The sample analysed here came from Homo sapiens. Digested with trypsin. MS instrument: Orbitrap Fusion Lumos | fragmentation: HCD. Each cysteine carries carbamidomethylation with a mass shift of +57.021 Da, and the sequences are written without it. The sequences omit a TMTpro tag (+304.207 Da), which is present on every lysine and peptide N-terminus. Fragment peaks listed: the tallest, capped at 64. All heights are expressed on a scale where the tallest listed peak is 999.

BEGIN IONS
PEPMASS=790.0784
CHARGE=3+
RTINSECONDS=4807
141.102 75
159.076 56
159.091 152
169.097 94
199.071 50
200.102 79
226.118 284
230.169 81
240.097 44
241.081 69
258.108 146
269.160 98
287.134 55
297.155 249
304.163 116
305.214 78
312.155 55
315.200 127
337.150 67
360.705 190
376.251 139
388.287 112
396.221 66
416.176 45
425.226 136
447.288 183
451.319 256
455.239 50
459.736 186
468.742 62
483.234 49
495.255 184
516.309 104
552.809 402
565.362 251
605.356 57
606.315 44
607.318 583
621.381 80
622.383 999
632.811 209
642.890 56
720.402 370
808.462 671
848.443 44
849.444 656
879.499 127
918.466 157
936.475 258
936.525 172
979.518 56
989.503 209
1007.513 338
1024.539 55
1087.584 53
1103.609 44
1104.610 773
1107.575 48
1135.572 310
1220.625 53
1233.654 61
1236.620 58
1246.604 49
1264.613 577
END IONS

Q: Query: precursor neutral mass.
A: Taking the proton mass 1.00728 off the m/z and then multiplying by 3 gives 2367.213 Da.

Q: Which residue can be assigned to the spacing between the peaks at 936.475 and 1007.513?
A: Taking the difference yields 71.038, in agreement with alanine (A), residue mass 71.037.

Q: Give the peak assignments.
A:
* 451.319 = y1+ +K
* 565.362 = y2+ +N
* 622.383 = y3+ +G
* 808.462 = y4+ +W
* 879.499 = y5+ +A
* 936.525 = y6+ +G
* 1104.610 = y8+ +PA
* 552.809 = y8++
* 1233.654 = y9+ +E
* 376.251 = b1+ +A
* 447.288 = b2+ +A
* 607.318 = b3+ +C
* 720.402 = b4+ +L
* 849.444 = b5+ +E
* 936.475 = b6+ +S
* 1007.513 = b7+ +A
* 1135.572 = b8+ +Q
* 1264.613 = b9+ +E
* 605.356 = y3-NH3+
* 396.221 = y4-NH3++
* 1087.584 = y8-NH3+
* 918.466 = b6-H2O+
* 989.503 = b7-H2O+
* 1246.604 = b9-H2O+
* 979.518 = a7+
* 1107.575 = a8+
* 1236.620 = a9+
* 141.102 = internal PA-CO
* 159.076 = internal SA
* 169.097 = internal PA
* 200.102 = internal AQ
* 226.118 = internal PAG
* 240.097 = internal QE-H2O
* 258.108 = internal QE
* 287.134 = internal SAQ
* 297.155 = internal PAGA
* 416.176 = internal ESAQ
* 483.234 = internal PAGAW
* 159.091 = Imm-W
* 305.214 = whole tag

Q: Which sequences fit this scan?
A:
#1 AACLESAQEPAGAWGNK (prob. 99%)